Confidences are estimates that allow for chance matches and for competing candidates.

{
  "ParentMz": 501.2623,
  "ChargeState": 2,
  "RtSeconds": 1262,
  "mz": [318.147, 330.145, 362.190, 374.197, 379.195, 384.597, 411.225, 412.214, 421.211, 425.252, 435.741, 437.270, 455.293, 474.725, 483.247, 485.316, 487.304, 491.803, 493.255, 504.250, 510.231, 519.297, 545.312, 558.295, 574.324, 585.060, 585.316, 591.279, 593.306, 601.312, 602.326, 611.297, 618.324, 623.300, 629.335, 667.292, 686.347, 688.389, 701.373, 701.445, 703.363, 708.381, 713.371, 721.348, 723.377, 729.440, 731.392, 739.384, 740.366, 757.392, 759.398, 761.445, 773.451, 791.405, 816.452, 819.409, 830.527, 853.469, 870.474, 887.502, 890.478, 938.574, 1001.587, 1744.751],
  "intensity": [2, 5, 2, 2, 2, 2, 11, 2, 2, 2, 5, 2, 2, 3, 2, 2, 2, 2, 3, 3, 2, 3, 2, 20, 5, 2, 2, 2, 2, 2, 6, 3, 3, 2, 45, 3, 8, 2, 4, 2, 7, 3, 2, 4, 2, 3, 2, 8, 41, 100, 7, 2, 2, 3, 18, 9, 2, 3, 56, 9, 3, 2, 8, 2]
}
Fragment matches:
y3 +YTK	411.225
y4 +F	558.295
y5 +A	629.335
y6 +Q	757.392
y6^2	379.195
y7 +L	870.474
y7^2	435.741
y6-18	739.384
y6-17	740.366
Proposed peptide: MLQAFYTK, probability 99%
Calculated monoisotopic mass: 1000.5052 Da; Mass error: +4.8 ppm; Share of listed intensity explained: 61%; Bonds covered: 5 of 7; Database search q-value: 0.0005; Protein match: ADP-ribosylation factor protein 8 (AM587_10013120, W2IPI8); Position in protein: 8-15; Taxon: Phytophthora nicotianae; Stretches of unproven order: Y6-K8

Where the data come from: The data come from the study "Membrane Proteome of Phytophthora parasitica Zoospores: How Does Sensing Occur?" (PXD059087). Sample from Phytophthora nicotianae. Conditions of this sample: material: zoospore flagella membrane fraction; time: zoospore stage; medium: V8 liquid medium, then 2% water agar for 7 days, zoospores released in water; extract: membrane-enriched (Mem-PER), SDS-PAGE gel band in-gel tryptic digest. The proteins were cleaved with trypsin. These spectra were measured on timsTOF Pro.